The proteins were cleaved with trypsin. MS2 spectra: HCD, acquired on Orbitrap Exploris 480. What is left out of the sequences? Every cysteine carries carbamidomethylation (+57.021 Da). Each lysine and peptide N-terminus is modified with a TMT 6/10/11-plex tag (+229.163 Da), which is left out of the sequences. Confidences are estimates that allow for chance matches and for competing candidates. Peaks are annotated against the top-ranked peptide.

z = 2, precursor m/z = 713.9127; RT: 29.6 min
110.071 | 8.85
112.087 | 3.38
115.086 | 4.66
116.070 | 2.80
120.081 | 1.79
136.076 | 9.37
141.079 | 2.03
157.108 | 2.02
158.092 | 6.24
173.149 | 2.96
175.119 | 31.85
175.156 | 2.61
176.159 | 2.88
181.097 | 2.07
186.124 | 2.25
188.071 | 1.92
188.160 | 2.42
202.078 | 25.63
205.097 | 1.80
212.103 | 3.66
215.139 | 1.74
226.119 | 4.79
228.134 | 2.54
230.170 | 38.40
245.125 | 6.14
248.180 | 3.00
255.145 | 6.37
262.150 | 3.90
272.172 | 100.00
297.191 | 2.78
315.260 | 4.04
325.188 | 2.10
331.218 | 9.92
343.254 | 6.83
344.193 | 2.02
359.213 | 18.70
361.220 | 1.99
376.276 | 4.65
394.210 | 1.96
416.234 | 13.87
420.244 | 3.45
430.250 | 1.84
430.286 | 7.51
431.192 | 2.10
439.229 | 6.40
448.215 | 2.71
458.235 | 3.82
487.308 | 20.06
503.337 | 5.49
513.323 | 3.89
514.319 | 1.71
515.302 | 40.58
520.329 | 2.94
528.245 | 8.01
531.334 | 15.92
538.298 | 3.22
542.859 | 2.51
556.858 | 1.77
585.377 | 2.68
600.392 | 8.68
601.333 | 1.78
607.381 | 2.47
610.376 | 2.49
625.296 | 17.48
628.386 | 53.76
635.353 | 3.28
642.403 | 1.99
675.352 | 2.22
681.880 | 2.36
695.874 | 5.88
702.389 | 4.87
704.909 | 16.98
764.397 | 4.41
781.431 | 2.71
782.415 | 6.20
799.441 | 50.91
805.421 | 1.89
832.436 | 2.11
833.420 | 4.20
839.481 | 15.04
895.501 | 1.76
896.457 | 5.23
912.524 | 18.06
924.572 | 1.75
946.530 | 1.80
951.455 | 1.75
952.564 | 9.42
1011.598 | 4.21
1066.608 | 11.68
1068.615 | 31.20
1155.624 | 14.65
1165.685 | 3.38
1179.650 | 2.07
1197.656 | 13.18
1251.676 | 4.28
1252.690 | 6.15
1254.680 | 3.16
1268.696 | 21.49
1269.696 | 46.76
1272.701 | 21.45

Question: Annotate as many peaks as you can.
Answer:
immonium R-NH3: 112.09
y1-H2O: 157.11
y1-NH3: 158.09
y1: 175.12
internal-PGG: 212.10
internal-LN: 228.13
intact tag: 230.17
y2-NH3: 245.13
y2: 262.15
internal-LPGG: 325.19
a1: 331.22
y3-NH3: 344.19
b1: 359.21
y3: 361.22
b2: 416.23
internal-PGGLN: 439.23
y4-NH3: 458.24
a3: 487.31
b3: 515.30
internal-PGGLNV: 538.30
a4: 600.39
b4-H2O: 610.38
b4: 628.39
y7: 702.39
prec-H2O++: 704.91
y8-H2O: 781.43
y8-NH3: 782.42
y8: 799.44
b7: 839.48
y9-NH3: 895.50
y9: 912.52
a8: 924.57
b8: 952.56
y10: 1011.60
b9: 1066.61
y11: 1068.62
b10: 1165.69

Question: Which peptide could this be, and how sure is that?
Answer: EGVLPGGLNVSR
Confidence in the match: 0.99

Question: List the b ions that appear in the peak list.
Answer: b1, b2, b3, b4, b7, b8, b9 and b10.